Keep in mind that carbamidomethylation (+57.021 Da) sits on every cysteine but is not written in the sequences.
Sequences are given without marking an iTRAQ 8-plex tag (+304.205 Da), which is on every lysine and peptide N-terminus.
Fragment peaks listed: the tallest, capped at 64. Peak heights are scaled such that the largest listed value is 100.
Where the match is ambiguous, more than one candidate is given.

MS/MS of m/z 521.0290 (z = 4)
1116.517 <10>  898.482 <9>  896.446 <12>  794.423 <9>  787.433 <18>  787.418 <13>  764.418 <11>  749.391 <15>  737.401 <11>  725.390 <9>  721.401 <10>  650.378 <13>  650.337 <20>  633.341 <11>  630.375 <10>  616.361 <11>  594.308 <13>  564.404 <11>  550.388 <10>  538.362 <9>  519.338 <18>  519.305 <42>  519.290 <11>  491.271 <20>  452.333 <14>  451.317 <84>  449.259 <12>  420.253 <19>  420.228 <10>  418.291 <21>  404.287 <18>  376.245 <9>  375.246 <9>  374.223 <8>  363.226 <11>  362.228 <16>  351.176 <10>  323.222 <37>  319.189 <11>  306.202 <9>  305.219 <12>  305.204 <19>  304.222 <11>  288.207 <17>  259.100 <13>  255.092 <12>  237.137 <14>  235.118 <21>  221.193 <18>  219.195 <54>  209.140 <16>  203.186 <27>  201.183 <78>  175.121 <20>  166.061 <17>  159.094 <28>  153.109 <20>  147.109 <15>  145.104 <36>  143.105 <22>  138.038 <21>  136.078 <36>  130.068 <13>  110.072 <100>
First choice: VDPHVIDDVHQFVTR (toss-up, 55%)
Identified fragments:
110.072: imm H
519.305: b2
175.121: y1
404.287: b1
787.418: y6
633.341: y5-17
616.361: b3

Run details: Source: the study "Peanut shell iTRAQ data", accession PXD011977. Origin (species): Arachis hypogaea. The sample: run type: fraction series; material: shell; extract: high-pH reversed-phase peptide fraction; itraq channels: mixed treatment conditions. The proteins were cleaved with trypsin. Measurements were performed with TripleTOF 5600 as the instrument.